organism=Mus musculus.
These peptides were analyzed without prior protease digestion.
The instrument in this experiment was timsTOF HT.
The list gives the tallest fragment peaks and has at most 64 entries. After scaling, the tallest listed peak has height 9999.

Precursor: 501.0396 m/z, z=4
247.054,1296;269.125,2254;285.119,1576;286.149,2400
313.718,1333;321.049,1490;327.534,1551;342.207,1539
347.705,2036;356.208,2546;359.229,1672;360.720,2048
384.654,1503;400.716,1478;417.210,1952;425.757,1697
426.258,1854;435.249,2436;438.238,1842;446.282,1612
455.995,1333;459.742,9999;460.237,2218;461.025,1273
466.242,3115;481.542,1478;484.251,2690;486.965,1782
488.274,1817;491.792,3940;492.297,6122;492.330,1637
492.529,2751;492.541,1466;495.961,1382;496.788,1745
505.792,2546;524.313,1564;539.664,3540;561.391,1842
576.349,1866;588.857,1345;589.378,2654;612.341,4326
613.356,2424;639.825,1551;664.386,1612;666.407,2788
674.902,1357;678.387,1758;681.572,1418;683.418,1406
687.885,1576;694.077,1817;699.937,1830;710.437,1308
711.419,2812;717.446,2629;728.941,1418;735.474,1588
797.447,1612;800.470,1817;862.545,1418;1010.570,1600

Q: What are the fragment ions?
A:
286.15,b2 +ER
484.25,b4 +PT
612.34,b5 +K
711.42,b6 +V
356.21,b6^2
1010.57,b8 +WL
505.79,b8^2
674.90,b11^2 +PKL
495.96,b12^3 +H
576.35,b14^3 +LQ
269.13,b2-NH3
466.24,b4-H2O
666.41,b11-NH3^2
683.42,a6
496.79,precursor-NH3^4
492.33,int KLHL
589.38,int PKLHL

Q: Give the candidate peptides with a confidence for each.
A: ERPTKVWLPKLHLQQQ
Assignment confidence: 90%

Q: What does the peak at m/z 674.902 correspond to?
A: Ion: b11^2. m/z: 674.902. Corresponds to the first 11 residues (ERPTKVWLPKL), charge 2+.

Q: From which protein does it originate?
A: Alpha-2-antiplasmin (Serpinf2, Q61247), residues 329 to 344.